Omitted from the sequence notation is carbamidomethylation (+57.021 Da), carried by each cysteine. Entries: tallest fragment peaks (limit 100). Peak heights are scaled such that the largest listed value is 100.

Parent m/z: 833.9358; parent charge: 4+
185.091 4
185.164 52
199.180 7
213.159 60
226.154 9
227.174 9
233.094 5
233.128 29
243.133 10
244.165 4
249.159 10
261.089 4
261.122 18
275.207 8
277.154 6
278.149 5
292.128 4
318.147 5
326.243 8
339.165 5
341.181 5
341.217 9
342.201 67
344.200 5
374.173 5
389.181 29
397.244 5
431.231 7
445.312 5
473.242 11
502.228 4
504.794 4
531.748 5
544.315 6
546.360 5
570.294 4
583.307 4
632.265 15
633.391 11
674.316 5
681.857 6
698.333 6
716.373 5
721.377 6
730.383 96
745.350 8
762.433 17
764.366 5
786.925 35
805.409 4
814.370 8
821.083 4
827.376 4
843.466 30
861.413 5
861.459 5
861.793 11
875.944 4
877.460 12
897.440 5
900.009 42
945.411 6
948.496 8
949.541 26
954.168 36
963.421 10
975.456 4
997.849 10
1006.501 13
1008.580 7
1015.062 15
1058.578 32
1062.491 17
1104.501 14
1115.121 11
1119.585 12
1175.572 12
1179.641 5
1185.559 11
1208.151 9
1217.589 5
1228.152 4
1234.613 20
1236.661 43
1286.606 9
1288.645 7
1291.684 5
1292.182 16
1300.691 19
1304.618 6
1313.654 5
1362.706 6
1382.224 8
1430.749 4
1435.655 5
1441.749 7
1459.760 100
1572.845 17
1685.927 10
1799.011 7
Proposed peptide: VLEMPYQGGELSMVILLPKDIEDESTGLKK, near certain
Elemental formula: C148H246N34O48S2
Theoretical neutral mass: 3331.7295 Da
Explained intensity: 84%
Backbone bonds with an ion: 26 of 29
Precursor neutral mass: 3331.714 Da
Order taken from the database: V1-L2, G27-L28
Identified fragments:
185.164  a2
199.180  internal-IL-28
213.159  b2
226.154  internal-PK
227.174  internal-IL
233.094  internal-EM-28
233.128  internal-PY-28
243.133  internal-LE
261.089  internal-EM
261.122  internal-PY
275.207  y2
292.128  internal-YQ
318.147  internal-SMV
326.243  internal-VIL
341.181  internal-PKD
342.201  b3
344.200  internal-MVI
374.173  internal-LEM
389.181  internal-PYQ
431.231  internal-LSMV
445.312  y4
473.242  b4
546.360  y5
570.294  b5
583.307  internal-PKDIE
632.265  internal-PYQGGE
633.391  y6
681.857  y12^2
698.333  internal-PKDIED
721.377  y13-18^2
730.383  y13^2
762.433  y7
786.925  y14^2
843.466  y15^2
861.413  b7
877.460  y8
900.009  y16^2
949.541  y17^2
954.168  y26^3
975.456  b9
997.849  y27^3
1006.501  y9
1015.062  y18^2
1058.578  y19^2
1104.501  b10
1115.121  y20^2
1119.585  y10
1179.641  y21^2
1208.151  y22^2
1217.589  b11
1228.152  y23-17^2
1234.613  y11
1236.661  y23^2
1286.606  b12-18
1291.684  y24-18^2
1292.182  y24-17^2
1300.691  y24^2
1304.618  b12
1362.706  y12
1382.224  y25^2
1430.749  y26^2
1435.655  b13
1441.749  y13-18
1459.760  y13
1572.845  y14
1685.927  y15
1799.011  y16

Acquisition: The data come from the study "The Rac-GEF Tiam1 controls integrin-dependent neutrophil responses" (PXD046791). Sample source (organism): Mus musculus. The study asks how the Rac-GEF Tiam1 controls neutrophil adhesion, migration and effector responses. Proteins binding nucleotide-free GST-Rac1-G15A were pulled down from fMLP-stimulated wild type and Tiam1 knockout mouse neutrophils and identified by mass spectrometry. Sample conditions: material: neutrophils; treatment: fMLP; bait GST-Rac1-G15A; extract: GST-Rac1-G15A pull-down, high-pH reversed-phase fractions. Proteins were digested with trypsin. Instrument = Orbitrap Fusion Lumos; fragmentation = HCD.